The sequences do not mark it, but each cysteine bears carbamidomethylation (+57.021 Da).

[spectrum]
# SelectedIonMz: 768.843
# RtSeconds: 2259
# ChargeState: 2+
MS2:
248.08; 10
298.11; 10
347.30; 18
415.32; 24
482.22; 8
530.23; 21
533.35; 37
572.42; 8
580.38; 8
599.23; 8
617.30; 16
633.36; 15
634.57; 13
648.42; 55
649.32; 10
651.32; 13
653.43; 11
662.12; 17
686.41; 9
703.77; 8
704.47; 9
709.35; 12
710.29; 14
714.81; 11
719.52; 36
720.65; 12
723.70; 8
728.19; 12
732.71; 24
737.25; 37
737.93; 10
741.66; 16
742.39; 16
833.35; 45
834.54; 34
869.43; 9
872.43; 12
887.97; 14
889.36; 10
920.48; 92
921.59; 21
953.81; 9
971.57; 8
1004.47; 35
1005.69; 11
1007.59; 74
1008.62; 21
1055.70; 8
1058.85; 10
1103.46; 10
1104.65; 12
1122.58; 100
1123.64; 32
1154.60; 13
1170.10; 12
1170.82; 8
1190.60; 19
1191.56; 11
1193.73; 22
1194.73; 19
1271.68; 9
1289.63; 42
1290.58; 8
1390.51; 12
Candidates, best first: {"[+27.9949]-VSEADSSNADWVTK": 0.85}
PTMs: formylation on the N-terminus | Calculated mass: 1535.6740 Da | Cleavages seen: 12 of 13 | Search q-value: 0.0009 | Protein: Complement factor B (CFB, P00751) | Protein positions: 324-337 | Precursor neutral mass: 1535.671 Da
Peak labels:
1122.58 y10
920.48 y8
1007.59 y9
648.42 y5
833.35 y7
1289.63 b12
533.35 y4
719.52 y6
1004.47 b10
1123.64 y10 iso1
415.32 b4
1193.73 y11
1008.62 y9 iso1
921.59 y8 iso1
530.23 b5
1194.73 y11 iso1
1190.60 b11
347.30 y3
662.12 y12²⁺
617.30 b6
1390.51 b13
720.65 y6 iso1
872.43 b9-NH3
1191.56 b11 iso1
889.36 b9
649.32 y5 iso1
1271.68 b12-H2O
704.47 b7
686.41 b7-H2O
599.23 b6-H2O
1290.58 b12 iso1

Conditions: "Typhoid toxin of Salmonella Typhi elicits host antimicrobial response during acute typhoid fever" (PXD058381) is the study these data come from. The sample was obtained from Homo sapiens. Experimental condition: material: blood plasma, immunodepleted of 14 abundant proteins. Proteolysis was carried out with trypsin. Instrument: LTQ Orbitrap Elite; fragmentation: CID. Fragment m/z values are accurate only to about 0.5.